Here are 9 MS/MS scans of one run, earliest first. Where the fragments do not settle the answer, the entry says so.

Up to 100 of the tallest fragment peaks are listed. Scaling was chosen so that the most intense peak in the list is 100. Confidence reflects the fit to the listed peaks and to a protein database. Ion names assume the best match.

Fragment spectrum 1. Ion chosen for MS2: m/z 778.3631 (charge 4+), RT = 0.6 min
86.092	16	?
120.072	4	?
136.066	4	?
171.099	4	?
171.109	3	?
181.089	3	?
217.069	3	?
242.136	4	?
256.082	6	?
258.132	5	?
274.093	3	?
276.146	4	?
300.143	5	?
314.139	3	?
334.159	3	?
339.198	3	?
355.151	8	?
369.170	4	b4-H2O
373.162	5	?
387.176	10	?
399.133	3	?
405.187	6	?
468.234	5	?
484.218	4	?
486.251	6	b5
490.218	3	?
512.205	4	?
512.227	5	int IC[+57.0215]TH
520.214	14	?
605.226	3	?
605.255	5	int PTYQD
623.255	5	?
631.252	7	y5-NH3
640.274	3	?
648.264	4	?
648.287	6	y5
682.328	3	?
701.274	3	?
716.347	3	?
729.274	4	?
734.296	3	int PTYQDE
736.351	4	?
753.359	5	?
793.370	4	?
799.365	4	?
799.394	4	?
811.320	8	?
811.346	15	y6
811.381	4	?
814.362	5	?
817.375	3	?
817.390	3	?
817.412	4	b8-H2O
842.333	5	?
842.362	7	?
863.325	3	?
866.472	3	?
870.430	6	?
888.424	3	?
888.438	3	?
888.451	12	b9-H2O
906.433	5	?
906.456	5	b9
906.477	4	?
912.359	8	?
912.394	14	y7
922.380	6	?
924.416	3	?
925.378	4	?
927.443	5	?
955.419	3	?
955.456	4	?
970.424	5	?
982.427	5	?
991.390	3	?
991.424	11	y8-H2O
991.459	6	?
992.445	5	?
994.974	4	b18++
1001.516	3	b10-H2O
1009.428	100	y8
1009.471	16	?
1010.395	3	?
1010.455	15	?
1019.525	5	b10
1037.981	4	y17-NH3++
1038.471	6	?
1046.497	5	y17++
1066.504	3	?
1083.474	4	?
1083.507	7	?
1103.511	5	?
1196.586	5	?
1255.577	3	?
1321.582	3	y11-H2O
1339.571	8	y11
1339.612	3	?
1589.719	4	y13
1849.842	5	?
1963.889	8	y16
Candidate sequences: {"IGESVFTTAIQIC[+57.0215]THLGC[+57.0215]IPTYQDEEK": 0.90}

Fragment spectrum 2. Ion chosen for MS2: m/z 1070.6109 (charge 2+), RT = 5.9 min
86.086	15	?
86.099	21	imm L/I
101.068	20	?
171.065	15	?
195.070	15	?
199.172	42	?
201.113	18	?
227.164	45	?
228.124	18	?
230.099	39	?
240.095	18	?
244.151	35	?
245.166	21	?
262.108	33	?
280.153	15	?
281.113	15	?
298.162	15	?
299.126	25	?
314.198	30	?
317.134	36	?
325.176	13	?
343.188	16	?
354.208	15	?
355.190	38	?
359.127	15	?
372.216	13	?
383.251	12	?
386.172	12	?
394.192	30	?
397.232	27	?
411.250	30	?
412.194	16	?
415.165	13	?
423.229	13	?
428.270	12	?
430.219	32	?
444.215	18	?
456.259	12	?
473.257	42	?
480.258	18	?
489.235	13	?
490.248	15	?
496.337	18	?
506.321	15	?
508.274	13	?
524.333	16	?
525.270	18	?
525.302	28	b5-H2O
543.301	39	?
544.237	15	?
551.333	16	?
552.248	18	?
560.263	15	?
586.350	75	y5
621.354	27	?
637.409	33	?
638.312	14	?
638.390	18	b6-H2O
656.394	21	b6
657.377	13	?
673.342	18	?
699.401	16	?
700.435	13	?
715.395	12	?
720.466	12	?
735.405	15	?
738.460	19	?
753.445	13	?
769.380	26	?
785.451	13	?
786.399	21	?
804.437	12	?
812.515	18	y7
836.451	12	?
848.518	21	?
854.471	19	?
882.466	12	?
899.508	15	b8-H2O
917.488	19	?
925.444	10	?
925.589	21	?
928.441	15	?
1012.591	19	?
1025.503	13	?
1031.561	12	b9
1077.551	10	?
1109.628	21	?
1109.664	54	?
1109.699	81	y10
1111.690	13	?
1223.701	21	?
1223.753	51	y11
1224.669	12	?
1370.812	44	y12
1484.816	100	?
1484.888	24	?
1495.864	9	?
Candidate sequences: {"ILSTQINFNPSLLLLTQPK": 0.90}

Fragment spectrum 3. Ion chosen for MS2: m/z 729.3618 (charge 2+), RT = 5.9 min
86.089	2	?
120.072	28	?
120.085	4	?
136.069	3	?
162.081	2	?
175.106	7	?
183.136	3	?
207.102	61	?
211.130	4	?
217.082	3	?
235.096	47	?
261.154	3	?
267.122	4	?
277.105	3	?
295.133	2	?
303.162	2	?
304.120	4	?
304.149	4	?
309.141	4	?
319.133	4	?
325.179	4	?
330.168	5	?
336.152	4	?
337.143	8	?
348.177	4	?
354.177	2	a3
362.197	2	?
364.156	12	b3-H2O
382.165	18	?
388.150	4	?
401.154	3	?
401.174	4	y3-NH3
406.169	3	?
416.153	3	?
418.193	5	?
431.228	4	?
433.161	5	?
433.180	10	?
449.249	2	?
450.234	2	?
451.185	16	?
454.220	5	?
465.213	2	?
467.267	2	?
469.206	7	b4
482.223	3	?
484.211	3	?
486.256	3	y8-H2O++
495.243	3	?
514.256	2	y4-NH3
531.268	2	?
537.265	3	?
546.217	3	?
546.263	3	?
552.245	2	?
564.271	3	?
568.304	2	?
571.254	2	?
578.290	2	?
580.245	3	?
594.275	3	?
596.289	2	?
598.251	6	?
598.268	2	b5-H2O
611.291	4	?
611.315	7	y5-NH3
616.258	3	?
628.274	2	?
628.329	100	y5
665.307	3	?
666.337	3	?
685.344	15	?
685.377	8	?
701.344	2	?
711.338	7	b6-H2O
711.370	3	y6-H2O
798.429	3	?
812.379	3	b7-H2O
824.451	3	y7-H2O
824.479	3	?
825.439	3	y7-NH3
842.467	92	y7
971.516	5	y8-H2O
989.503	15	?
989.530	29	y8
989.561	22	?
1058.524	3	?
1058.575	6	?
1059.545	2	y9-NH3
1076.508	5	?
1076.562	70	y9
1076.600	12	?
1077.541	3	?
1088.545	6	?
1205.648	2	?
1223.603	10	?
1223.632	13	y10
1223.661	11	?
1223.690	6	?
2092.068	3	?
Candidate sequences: {"SFFSFLTPLNER": 0.90}

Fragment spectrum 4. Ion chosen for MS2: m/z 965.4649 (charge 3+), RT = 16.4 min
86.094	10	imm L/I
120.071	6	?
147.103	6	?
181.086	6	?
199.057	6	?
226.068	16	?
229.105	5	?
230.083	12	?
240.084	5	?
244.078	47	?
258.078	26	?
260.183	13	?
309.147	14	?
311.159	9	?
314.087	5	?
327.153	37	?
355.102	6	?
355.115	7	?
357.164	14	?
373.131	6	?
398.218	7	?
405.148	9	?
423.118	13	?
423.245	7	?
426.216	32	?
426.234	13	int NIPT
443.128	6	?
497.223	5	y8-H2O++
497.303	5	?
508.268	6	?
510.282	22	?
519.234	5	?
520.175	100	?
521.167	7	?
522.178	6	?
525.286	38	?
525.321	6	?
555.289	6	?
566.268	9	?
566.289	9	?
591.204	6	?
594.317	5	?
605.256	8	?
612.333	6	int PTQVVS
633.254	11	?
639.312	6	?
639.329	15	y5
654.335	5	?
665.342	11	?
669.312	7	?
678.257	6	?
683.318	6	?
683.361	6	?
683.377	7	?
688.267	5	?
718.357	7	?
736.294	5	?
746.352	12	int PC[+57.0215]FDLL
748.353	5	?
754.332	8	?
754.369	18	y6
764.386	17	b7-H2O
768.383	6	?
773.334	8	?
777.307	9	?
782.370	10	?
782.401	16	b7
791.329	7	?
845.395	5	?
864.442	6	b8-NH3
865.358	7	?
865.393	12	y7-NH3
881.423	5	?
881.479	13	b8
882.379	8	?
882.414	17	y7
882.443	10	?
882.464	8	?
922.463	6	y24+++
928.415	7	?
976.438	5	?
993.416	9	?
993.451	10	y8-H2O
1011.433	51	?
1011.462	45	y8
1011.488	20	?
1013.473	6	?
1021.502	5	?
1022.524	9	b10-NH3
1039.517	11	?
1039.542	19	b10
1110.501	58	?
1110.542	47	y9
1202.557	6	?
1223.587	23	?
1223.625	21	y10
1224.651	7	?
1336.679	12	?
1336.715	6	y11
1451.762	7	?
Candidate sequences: {"ENIPTQVVSAPC[+57.0215]FDLLVEQDESYLK": 0.90}

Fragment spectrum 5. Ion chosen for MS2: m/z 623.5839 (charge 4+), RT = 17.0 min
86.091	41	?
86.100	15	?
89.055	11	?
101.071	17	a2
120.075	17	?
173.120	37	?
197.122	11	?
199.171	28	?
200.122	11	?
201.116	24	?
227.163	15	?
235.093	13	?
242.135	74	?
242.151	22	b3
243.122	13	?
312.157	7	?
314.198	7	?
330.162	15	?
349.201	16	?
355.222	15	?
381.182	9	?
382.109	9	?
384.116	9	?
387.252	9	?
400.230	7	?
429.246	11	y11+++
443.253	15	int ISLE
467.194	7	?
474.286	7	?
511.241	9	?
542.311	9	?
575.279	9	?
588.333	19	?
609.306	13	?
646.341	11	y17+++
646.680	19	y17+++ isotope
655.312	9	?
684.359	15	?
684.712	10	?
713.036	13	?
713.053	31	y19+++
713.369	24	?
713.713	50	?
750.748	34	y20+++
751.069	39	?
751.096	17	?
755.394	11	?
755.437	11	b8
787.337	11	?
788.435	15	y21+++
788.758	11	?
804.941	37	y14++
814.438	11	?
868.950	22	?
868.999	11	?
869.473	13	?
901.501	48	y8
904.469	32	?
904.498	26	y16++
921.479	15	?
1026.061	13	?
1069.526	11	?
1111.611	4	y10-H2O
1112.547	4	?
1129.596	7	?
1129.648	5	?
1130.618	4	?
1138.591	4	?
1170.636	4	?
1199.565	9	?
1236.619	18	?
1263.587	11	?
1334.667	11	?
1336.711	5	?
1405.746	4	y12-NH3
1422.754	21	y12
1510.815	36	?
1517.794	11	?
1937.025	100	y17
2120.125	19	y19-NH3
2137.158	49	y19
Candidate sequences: {"GALISLEAQVSHRLDALENSVIR": 0.90}

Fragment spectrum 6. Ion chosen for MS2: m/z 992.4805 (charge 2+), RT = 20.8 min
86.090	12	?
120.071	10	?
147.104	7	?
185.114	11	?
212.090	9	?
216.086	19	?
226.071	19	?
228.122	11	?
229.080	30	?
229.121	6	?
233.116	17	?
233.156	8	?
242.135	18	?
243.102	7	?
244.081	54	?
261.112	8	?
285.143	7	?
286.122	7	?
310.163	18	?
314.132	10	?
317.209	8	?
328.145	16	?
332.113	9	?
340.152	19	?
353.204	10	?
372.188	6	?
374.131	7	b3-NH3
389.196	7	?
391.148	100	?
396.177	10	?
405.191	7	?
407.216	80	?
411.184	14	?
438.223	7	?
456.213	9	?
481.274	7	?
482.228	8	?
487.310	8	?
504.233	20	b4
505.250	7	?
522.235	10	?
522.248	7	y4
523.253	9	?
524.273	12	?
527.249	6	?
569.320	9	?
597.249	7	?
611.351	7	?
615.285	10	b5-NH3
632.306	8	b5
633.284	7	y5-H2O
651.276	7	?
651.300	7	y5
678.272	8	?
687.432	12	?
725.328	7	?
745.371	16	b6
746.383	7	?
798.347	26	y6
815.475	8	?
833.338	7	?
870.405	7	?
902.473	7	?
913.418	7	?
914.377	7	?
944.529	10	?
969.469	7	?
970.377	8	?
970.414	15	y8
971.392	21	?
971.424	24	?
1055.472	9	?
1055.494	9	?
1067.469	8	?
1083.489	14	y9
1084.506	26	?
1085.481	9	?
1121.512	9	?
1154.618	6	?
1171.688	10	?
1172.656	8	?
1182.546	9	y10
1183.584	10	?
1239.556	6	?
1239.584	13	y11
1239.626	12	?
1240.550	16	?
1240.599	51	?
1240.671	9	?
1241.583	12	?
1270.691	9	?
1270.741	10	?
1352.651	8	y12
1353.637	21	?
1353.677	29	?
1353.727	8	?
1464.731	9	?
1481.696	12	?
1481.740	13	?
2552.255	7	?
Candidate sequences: {"NEFLQLGVLGDFEDPYK": 0.90}

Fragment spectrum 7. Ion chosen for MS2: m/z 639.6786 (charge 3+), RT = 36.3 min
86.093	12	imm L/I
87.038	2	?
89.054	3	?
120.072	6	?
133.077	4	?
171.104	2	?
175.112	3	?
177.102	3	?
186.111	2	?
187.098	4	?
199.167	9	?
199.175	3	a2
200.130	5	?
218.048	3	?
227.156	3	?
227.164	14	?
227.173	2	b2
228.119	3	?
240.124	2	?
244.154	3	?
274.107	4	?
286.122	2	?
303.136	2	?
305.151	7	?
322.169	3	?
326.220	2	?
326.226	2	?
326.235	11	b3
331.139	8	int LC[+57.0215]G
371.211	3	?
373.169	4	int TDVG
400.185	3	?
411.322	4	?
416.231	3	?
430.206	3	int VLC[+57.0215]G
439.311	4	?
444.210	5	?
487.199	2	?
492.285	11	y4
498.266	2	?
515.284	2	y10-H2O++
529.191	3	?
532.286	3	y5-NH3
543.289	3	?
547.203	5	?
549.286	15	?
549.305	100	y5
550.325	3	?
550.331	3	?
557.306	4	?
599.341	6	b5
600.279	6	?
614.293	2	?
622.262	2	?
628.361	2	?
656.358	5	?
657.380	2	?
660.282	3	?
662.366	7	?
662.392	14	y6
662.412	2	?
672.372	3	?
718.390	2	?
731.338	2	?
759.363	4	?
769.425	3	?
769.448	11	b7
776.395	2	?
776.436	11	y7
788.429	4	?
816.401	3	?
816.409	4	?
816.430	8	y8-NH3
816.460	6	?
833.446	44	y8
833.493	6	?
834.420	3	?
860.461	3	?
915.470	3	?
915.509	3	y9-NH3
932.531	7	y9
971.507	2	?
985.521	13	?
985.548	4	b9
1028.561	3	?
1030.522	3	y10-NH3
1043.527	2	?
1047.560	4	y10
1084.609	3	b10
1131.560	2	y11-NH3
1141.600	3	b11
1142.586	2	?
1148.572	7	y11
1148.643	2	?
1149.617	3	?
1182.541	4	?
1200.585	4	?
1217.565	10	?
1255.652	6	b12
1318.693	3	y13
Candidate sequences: {"LLVLC[+57.0215]GITDVGNIGGIFR": 0.99}

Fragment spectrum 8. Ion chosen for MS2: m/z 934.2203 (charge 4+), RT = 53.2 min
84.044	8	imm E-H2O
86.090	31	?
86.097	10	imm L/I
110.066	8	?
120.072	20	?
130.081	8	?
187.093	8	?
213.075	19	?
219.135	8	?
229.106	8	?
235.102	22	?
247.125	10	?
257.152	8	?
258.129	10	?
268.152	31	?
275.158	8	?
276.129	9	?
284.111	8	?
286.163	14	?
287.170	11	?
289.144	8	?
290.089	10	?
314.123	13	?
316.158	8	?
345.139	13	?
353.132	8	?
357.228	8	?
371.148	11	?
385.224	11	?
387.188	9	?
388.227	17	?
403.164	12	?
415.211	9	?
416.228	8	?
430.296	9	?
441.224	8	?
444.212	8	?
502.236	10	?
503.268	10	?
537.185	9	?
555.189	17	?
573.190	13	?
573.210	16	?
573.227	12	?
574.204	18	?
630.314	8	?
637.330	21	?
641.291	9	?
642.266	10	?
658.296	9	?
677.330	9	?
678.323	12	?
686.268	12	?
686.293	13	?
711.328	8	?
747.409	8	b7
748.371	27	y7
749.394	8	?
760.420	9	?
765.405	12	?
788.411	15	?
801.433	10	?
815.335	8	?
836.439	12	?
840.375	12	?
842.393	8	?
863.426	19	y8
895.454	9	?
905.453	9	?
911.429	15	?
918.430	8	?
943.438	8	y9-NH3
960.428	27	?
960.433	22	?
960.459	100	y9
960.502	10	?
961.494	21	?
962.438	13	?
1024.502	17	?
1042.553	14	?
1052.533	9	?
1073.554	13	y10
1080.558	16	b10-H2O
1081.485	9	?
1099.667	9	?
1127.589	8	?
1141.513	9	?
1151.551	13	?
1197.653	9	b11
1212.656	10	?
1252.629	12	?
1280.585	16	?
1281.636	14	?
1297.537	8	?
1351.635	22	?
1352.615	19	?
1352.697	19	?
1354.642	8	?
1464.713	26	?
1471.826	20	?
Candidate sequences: {"VSVVFQSFGFVPIETPHLEYAEALLPDASSDIQK": 0.60}

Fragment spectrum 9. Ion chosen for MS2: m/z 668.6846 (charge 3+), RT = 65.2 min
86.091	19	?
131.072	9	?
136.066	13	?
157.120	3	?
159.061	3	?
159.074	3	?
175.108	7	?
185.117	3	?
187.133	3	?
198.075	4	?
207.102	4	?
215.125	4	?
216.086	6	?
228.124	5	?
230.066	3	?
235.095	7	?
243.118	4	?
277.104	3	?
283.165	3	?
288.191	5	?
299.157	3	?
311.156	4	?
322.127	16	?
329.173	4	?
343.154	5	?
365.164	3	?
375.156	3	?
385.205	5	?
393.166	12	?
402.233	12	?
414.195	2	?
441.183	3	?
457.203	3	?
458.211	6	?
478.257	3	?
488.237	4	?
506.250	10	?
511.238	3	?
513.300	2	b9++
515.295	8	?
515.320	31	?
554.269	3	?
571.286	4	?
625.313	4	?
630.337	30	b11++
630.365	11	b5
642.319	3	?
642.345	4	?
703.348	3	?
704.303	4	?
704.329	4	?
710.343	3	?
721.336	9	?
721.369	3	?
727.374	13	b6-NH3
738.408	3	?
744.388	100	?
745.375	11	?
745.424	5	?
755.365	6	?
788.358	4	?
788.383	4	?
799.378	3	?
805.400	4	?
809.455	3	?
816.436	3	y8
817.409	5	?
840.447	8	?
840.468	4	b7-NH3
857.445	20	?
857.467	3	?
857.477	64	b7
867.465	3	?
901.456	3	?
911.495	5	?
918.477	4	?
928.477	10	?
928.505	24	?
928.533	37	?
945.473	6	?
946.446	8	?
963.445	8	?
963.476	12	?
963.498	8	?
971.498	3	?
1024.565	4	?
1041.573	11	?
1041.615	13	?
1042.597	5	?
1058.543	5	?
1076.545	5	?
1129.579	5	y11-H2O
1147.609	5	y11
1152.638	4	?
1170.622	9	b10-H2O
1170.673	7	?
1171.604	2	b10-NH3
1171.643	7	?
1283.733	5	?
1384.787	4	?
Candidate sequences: {"LKM[+15.9949]LQNIPAYALSEPTAK": 0.60, "LKM[+15.9949]LQNIAPYALSEPTAK": 0.10}

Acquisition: Sample details: organism: Helicobacter pylori. The digesting enzyme was trypsin.